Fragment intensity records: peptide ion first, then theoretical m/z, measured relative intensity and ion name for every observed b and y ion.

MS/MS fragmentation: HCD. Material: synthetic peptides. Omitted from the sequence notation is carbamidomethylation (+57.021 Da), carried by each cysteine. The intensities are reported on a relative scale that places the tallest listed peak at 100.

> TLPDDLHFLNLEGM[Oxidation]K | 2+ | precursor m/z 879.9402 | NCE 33
147.113  20 y1
215.139  30 b2
294.148  12 y2
351.170  49 y3
480.212  15 y4
542.246  4 b5
552.779  10 y9++
593.296  12 y5
609.321  8 y10++
655.330  4 b6
666.834  11 y11++
707.339  25 y6
724.348  6 y12++
733.370  2 b13++
772.874  100 y13++
792.389  9 b7
820.423  26 y7
829.416  4 y14++
939.457  9 b8
967.492  39 y8
1052.541  4 b9
1104.551  28 y9
1166.584  5 b10
1217.635  7 y10
1279.668  4 b11
1408.711  2 b12
1447.689  2 y12
1544.741  9 y13

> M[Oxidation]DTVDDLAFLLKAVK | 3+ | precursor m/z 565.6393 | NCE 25
147.113  24 y1
263.070  56 b2
445.297  17 y8++
501.839  16 y9++
558.397  24 y5
559.353  24 y10++
616.866  77 y11++
666.400  54 y12++
671.481  17 y6
716.924  100 y13++
725.368  14 b13++
774.438  51 y14++
818.550  31 y7
877.361  15 b8
889.587  17 y8

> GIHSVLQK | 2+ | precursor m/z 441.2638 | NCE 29
147.113  26 y1
171.113  4 b2
275.171  9 y2
304.182  1 b6++
308.172  19 b3
356.211  100 y6++
388.255  9 y3
395.204  12 b4
412.753  4 y7++
487.324  7 y4
494.272  13 b5
574.356  40 y5
607.356  17 b6
711.415  26 y6
735.415  4 b7

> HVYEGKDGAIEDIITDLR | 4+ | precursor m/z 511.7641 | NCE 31
175.119  13 y1
237.135  38 b2
252.642  4 y4++
288.203  46 y2
309.184  6 y5++
400.198  4 b3
403.230  18 y3
415.196  5 b7++
443.706  1 b8++
479.225  10 b9++
504.278  100 y4
514.260  2 b14+++
529.241  8 b4
535.767  15 b10++
586.262  2 b5
600.288  9 b11++
617.362  59 y5
657.802  82 b12++
714.344  11 b13++
714.357  11 b6
730.446  4 y6
829.384  2 b7
845.473  7 y7
957.442  1 b9
1070.526  1 b10
1314.596  2 b12